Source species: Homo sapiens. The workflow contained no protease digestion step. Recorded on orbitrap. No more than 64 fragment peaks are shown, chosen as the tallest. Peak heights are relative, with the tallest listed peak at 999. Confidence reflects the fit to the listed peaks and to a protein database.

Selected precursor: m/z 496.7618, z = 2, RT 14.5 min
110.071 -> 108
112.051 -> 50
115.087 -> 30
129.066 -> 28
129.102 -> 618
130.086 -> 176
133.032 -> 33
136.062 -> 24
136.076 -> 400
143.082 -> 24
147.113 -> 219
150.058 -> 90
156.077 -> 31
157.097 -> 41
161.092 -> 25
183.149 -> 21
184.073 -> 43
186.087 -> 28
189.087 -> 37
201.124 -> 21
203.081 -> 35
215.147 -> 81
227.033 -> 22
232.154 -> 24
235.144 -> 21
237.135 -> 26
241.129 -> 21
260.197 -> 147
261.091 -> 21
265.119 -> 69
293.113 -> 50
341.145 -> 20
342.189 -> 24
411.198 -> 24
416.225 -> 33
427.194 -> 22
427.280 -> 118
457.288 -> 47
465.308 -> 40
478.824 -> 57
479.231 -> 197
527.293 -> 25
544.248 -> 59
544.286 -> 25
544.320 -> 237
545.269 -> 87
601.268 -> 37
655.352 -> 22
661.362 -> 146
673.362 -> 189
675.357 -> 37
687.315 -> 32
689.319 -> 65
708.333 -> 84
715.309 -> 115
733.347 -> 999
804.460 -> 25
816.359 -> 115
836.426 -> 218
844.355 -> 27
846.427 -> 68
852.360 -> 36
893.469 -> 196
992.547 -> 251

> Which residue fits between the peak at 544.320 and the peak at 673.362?
Gap: 129.042 | Match: glutamate (E) | Residue mass: 129.043

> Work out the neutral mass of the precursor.
The m/z less the proton mass (1.00728), all multiplied by 2, is 991.509 Da.

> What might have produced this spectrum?
#1 GVYESGPRK (99%)

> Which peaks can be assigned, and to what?
129.102 a2, 130.086 y1-NH3, 136.076 imm Y, 147.113 y1, 157.097 b2, 457.288 y4, 527.293 y5-NH3, 544.320 y5, 655.352 y6-H2O, 673.362 y6, 836.426 y7

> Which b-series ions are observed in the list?
b2.

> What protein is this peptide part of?
Phosphoinositide 3-kinase adapter protein 1 (PIK3AP1, Q6ZUJ8), residues 692 to 700.

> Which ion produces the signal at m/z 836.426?
The signal at m/z 836.426 corresponds to y7, namely the last 7 residues (YESGPRK), charge 1+.

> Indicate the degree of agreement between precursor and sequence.
Using the theoretical m/z of 496.7616, one obtains an error of +0.4 ppm.